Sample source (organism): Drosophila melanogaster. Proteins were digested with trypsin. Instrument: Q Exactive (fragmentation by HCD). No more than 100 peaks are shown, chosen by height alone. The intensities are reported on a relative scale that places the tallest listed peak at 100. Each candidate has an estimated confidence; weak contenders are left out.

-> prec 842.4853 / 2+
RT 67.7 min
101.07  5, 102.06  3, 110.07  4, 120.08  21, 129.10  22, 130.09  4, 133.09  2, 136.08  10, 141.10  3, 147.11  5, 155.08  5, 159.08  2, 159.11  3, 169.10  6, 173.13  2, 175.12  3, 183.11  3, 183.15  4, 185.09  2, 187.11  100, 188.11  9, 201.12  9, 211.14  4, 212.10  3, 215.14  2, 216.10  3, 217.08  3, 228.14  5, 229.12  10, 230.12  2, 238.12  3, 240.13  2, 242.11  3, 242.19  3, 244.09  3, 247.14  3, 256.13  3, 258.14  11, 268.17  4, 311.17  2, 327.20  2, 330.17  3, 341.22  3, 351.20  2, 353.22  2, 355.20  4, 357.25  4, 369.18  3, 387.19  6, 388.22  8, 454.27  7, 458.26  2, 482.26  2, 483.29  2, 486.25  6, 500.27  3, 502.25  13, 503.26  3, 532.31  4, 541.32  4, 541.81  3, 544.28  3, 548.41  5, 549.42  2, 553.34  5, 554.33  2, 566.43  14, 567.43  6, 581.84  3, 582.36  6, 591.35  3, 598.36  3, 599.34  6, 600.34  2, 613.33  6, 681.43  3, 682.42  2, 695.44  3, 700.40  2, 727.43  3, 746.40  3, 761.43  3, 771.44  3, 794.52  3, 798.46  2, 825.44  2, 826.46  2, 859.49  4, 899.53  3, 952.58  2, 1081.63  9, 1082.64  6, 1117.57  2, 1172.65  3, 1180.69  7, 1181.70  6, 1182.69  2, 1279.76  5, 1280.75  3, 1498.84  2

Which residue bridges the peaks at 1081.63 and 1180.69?
The gap equals 99.06 and corresponds to valine (V), which has a residue mass of 99.07.

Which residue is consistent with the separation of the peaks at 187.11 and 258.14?
A residue mass of 71.04, that of alanine (A), matches the observed gap of 71.03.

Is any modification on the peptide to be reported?
The answer is no.

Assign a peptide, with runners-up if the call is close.
VETGVLKPGTVVVFAPA
ID confidence: very strong, 99%

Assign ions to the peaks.
- y2, 187.11
- immonium F, 120.08
- y3, 258.14
- b2, 229.12
- y2+i, 188.11
- a2, 201.12
- b11, 1081.63
- b12, 1180.69
- int(PGTVV), 454.27
- b6, 599.34
- b4, 387.19
- b12+i, 1181.70
- y2-18, 169.10
- b5, 486.25
- b11+i, 1082.64
- int(PGTVVV), 553.34
- int(PG), 155.08
- b13, 1279.76
- int(PGTV), 355.20
- b11^2, 541.32
- b11-18^2, 532.31
- int(LK), 242.19
- b7, 727.43
- b12-18^2, 581.84
- y12-17^2, 591.35
- int(VF), 247.14
- int(PGT-18), 238.12
- b3, 330.17
- b4-18, 369.18
- b11^2+i, 541.81
- immonium E, 102.06
- int(PGT), 256.13
- y3-18, 240.13
- a5, 458.26
- int(TG), 159.08

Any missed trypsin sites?
Missed cleavages: none.

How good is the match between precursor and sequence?
The deviation from the calculated m/z of 842.4876 is -2.8 ppm.

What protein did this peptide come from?
Elongation factor 1-alpha 1 (eEF1alpha1, P08736), residues 267 to 283.

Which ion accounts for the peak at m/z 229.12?
The ion observed at m/z 229.12 is b2. It represents the first 2 residues (VE), charge 1+.